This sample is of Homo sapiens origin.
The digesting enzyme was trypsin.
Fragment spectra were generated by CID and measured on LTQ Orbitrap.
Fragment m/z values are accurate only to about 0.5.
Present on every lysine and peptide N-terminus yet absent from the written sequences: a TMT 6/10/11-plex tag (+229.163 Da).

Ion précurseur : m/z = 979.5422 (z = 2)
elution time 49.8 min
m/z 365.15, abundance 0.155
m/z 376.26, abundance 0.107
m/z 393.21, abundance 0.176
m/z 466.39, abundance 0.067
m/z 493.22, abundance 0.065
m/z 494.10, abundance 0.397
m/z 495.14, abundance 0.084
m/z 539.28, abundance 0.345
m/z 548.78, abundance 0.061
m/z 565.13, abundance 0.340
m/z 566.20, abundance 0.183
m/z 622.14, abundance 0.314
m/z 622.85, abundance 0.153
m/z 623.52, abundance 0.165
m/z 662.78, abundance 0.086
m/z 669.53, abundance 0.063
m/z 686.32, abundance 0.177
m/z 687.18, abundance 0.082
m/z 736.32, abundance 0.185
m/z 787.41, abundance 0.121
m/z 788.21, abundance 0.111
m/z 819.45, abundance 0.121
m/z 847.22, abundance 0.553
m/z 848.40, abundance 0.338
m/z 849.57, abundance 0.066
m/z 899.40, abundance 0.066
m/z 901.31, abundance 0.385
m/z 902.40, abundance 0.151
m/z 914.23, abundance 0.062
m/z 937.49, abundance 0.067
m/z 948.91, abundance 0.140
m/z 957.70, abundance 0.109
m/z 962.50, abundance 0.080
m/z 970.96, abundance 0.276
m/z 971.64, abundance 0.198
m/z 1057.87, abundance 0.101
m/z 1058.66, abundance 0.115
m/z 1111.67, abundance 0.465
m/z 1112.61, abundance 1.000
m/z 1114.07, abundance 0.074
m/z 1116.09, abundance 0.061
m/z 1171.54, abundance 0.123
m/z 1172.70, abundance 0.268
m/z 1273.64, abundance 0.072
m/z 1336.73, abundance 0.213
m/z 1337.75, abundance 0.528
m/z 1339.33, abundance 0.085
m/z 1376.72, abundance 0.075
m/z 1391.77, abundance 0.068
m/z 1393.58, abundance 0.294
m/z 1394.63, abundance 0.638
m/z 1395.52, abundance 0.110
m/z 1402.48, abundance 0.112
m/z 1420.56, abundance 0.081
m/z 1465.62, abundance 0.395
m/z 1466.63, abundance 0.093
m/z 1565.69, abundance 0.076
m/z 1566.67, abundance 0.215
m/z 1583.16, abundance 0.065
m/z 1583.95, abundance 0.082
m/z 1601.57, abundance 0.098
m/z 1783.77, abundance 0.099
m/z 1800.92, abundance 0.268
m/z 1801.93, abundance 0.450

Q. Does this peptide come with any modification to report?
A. No, none to report.

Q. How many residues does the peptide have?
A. Residues: 13.

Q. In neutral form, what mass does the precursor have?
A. Computed: 1957.070 Da. Method: (m/z − 1.00728) × 2.

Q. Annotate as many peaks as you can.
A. 376.26 (y1); 539.28 (y2); 686.32 (y3); 787.41 (y4); 901.31 (y5); 1111.67 (y7); 1336.73 (y9); 1393.58 (y10); 393.21 (b1); 494.10 (b2); 565.13 (b3); 622.14 (b4); 847.22 (b6); 1171.54 (b9); 1376.72 (y10-NH3); 1402.48 (b11-NH3); 365.15 (a1); 1391.77 (a11); 495.14 (b2 13C); 687.18 (y3 13C); 848.40 (b6 13C); 902.40 (y5 13C)

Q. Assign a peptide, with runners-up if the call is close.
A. YTAGPQPLNTFYK
Est. probability: 0.99

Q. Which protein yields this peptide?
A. Acetyl-coenzyme A transporter 1 (SLC33A1, O00400), residues 366 to 378.

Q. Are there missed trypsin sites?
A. The peptide contains none.

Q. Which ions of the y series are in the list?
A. y1, y2, y3, y4, y5, y7, y9 and y10.

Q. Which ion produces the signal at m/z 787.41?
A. The identity of the m/z 787.41 peak is y4: the last 4 residues (TFYK), charge 1+.